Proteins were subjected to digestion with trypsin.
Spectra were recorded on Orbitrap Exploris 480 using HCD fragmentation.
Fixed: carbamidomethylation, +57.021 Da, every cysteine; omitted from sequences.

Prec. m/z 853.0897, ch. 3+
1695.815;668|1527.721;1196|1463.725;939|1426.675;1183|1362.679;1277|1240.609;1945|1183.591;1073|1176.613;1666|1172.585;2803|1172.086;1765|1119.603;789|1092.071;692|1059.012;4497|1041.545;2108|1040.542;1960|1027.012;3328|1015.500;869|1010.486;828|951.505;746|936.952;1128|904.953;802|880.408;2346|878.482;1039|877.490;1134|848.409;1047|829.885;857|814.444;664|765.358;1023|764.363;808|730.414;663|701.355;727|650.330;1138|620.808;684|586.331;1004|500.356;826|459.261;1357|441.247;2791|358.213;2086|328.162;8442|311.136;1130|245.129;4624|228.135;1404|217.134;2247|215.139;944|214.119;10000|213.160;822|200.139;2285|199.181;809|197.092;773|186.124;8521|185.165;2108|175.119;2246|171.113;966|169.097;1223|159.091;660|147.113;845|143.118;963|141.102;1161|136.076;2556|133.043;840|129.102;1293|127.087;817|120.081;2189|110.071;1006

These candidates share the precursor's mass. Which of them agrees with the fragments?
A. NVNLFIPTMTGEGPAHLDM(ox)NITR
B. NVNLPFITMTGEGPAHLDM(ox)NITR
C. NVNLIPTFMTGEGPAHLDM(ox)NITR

Answer B: NVNLPFITMTGEGPAHLDM(ox)NITR.

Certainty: 0.99
Explained peaks:
imm(H): 110.071
imm(F): 120.081
internal-PA-CO: 141.102
internal-PA: 169.097
y1: 175.119
a2: 186.124
b2-NH3: 197.092
internal-NL-CO: 200.139
b2: 214.119
internal-IT: 215.139
internal-PF-CO: 217.134
internal-NL: 228.135
internal-PF: 245.129
b3-NH3: 311.136
b3: 328.162
internal-LPF: 358.213
b4: 441.247
internal-PFIT: 459.261
y5-CH4SO: 586.331
y11(2+): 620.808
y5: 650.330
y6-CH4SO: 701.355
y14(2+): 764.363
y6: 765.358
y7-CH4SO: 814.444
y15(2+): 829.885
y16-CH4SO(2+): 848.409
y16(2+): 880.408
y17-CH4SO(2+): 904.953
y17(2+): 936.952
y8-CH4SO: 951.505
y18(2+): 1010.486
y8: 1015.500
y19-CH4SO(2+): 1027.012
y19(2+): 1059.012
y21(2+): 1172.585
y11-CH4SO: 1176.613
y10: 1183.591
y11: 1240.609
y13-CH4SO: 1362.679
y13: 1426.675
y14-CH4SO: 1463.725
y14: 1527.721
y16-CH4SO: 1695.815